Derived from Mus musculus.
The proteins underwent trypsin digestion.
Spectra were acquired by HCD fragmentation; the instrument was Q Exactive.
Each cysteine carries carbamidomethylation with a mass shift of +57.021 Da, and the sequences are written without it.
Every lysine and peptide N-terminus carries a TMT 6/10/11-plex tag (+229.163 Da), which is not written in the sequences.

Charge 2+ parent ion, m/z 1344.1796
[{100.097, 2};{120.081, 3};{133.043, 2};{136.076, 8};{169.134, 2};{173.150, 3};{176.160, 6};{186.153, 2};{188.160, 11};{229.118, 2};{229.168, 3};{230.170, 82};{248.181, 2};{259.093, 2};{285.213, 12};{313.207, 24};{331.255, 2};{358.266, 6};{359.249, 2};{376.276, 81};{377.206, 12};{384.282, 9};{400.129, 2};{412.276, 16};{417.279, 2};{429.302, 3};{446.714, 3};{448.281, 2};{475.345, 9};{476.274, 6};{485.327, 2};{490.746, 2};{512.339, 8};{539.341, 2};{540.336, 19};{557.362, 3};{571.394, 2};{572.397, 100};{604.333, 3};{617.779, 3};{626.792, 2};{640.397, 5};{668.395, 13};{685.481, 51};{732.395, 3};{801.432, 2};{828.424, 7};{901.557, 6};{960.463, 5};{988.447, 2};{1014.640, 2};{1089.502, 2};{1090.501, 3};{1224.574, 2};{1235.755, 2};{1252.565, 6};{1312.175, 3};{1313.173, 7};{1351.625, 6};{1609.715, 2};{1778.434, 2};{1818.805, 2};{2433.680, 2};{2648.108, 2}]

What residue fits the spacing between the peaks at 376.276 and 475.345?
The interval measures 99.069 and matches valine (V), residue mass 99.068.

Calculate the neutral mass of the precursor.
Applying (m/z − 1.00728) × 2 yields 2686.345 Da.

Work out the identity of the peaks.
mz,ion
376.28,y1 +K
475.35,y2 +V
572.40,y3 +P
685.48,y4 +L
901.56,y6 +TD
1014.64,y7 +I
377.21,b1 +M(ox)
476.27,b2 +V
604.33,b3 +Q
732.40,b4 +Q
358.27,y1-H2O
359.25,y1-NH3
412.28,b2-CH4SO
540.34,b3-CH4SO
668.40,b4-CH4SO
828.42,b5-CH4SO
1089.50,b7-CH4SO
1252.57,b8-CH4SO
1609.72,b11-CH4SO
448.28,a2
1312.18,precursor-CH4SO++
229.12,internal VE
259.09,internal EE
133.04,imm(C(cam))
136.08,imm(Y)
230.17,tag ion
1090.50,b7-CH4SO isotope

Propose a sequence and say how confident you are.
M(ox)VQQCCTYVEEITDLPVK, 98%

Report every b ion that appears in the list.
b1, b2, b3 and b4.

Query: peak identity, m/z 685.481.
Peak at m/z 685.481, assigned y4: the last 4 residues (LPVK), charge 1+.

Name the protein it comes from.
26S proteasome non-ATPase regulatory subunit 12 (Psmd12, Q9D8W5), residues 104 to 121.